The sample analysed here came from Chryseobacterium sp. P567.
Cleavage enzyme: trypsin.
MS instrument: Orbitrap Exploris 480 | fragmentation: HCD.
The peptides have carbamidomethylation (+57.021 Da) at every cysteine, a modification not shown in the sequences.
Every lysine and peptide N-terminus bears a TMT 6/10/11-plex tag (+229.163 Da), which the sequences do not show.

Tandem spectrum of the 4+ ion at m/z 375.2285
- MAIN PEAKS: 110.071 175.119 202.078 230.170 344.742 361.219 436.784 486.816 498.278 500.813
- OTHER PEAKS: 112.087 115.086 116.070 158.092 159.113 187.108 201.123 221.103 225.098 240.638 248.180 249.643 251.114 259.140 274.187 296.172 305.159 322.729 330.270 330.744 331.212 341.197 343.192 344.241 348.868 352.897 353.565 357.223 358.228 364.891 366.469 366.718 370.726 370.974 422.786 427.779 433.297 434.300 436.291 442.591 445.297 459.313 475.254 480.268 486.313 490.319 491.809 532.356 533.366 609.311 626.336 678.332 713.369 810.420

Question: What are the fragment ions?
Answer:
110.071  immonium H
344.742  b2++
361.219  y3
175.119  y1
436.784  b4++
500.813  b5++
498.278  y4
230.170  tag ion
427.779  b4-H2O++
370.974  parent-NH3++++
249.643  y4++
159.113  int. SV-CO
274.187  y2
370.726  parent-H2O++++
158.092  y1-NH3
187.108  int. SV
480.268  y4-H2O
491.809  b5-H2O++
713.369  y6
240.638  y4-H2O++
609.311  y5-NH3
225.098  int. HS
305.159  y5-NH3++
810.420  y7
626.336  y5
112.087  immonium R-NH3

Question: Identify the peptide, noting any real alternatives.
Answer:
1) TKPSQHSVR | 99%

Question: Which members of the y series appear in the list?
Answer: y1, y2, y3, y4, y5, y6 and y7.